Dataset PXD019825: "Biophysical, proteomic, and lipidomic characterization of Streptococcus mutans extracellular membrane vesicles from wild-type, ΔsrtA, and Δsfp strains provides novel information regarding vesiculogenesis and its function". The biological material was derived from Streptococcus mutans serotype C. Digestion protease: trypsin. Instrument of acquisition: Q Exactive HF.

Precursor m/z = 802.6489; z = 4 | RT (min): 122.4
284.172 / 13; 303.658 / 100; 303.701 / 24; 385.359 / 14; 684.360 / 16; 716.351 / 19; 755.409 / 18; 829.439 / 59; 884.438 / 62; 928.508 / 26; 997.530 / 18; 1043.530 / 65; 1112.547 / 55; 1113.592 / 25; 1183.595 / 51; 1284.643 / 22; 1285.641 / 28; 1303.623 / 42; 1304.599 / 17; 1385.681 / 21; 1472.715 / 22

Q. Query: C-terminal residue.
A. K, lysine.

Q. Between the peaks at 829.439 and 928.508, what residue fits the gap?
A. Observed 99.069, residue mass 99.068, matched to valine (V).

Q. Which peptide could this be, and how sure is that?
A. KNLTDGSIVDMEVGIYSTTADIEASIAEHK
Confidence in the match: 99%
Runners-up: n/a

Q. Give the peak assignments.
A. 284.17 (y2), 684.36 (y6), 755.41 (y7), 884.44 (y8), 997.53 (y9), 1112.55 (y10), 1183.60 (y11), 1284.64 (y12), 1385.68 (y13), 1472.72 (y14), 716.35 (b7), 829.44 (b8), 928.51 (b9), 1043.53 (b10), 1303.62 (b12), 1285.64 (y12 13C)

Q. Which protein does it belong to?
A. Cell division protein DivIB (divIB, A0AAX1K0R0), residues 304 to 333.

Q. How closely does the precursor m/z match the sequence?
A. The error is +0.4 ppm, given a calculated m/z of 802.6486.